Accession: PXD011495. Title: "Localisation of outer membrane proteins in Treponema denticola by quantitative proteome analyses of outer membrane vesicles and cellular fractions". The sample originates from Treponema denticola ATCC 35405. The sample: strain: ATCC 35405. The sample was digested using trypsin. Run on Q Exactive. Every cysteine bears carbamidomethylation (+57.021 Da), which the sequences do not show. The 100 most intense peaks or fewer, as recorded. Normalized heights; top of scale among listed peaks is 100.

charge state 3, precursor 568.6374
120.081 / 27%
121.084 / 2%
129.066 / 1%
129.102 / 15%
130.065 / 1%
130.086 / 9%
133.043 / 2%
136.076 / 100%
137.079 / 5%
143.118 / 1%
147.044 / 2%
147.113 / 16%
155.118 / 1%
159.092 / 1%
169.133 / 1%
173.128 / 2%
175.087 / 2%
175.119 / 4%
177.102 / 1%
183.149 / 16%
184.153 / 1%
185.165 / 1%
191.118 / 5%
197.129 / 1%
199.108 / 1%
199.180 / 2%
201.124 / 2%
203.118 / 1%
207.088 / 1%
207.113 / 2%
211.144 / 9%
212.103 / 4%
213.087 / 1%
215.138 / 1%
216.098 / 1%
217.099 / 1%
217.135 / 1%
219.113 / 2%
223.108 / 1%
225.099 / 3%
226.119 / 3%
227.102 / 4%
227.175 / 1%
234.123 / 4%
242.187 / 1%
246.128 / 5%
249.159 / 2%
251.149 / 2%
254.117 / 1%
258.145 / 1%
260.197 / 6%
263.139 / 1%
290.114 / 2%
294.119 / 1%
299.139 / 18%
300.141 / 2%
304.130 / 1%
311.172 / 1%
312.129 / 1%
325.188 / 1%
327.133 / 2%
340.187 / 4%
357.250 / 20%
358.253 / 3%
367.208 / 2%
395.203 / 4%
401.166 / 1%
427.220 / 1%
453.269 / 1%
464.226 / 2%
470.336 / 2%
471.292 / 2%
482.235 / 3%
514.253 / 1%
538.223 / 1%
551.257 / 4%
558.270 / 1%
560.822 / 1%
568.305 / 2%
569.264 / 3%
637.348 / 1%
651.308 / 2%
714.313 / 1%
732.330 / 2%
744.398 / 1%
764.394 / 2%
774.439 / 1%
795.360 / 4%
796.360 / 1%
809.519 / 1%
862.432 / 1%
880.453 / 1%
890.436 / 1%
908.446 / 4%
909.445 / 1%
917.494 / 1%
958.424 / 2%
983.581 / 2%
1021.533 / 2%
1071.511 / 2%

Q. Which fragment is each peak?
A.
ion	m/z
y1	147.113
y2	260.197
y3	357.250
y4	470.336
y7	809.519
y9	983.581
y10 2+	560.822
b2	327.133
y1-H2O	129.102
y1-NH3	130.086
y2-H2O	242.187
a2	299.139
internal IP-CO	183.149
internal PE-CO	199.108
internal II-CO	199.180
internal HS-H2O	207.088
internal IP	211.144
internal HS	225.099
internal PE	227.102
internal II	227.175
internal IH	251.149
internal SGI	258.145
internal HSS-H2O	294.119
internal HSS	312.129
internal PEI	340.187
internal SGIH	395.203
internal SSPE	401.166
internal SPEI	427.220
internal PEII	453.269
imm(Y)	136.076
imm(Y) M+1	137.079
internal IP-CO M+1	184.153
a2 M+1	300.141
y3 M+1	358.253

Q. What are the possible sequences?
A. YYSGIHSSPEIIPIK 0.99

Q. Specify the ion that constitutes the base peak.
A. Identity of m/z 136.076: imm(Y) - the immonium ion of tyrosine.

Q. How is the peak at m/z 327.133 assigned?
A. m/z: 327.133 | Ion: b2 | Description: the first 2 residues (YY), charge 1+